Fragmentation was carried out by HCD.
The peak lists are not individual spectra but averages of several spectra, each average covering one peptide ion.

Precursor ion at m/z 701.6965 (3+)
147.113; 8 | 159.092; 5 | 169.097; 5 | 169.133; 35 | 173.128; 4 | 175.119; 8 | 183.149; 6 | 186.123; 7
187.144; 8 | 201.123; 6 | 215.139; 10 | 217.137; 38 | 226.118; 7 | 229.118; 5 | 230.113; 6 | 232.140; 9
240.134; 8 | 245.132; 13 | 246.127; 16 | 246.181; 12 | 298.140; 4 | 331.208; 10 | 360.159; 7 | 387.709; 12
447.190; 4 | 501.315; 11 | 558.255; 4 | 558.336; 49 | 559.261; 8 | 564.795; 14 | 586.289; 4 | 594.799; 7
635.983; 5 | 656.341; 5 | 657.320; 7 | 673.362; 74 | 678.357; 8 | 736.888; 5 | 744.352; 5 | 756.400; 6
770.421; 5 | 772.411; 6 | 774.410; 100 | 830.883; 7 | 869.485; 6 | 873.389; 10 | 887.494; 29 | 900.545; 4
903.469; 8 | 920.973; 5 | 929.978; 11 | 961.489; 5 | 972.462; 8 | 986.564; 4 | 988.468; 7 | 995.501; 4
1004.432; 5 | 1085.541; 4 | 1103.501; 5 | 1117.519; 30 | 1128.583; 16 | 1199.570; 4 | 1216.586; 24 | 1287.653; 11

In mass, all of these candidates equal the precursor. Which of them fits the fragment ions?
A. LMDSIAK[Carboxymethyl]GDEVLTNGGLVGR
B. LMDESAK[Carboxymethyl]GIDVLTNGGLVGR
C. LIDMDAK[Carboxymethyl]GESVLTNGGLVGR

Option A. Matching b and y ions: 12 for A, 9 for B and 6 for C.

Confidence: confident
Peak annotations: y1 = 175.119; a2 = 217.137; y2 = 232.140; b2 = 245.132; y3 = 331.208; b3 = 360.159; b4 = 447.190; y5 = 501.315; y6 = 558.336; b12-NH3(2+) = 657.320; y14(2+) = 736.888; y8-NH3 = 756.400; y15(2+) = 772.411; y9-NH3 = 869.485; y18-H2O(2+) = 920.973; y18(2+) = 929.978; y19(2+) = 995.501; b11-H2O = 1199.570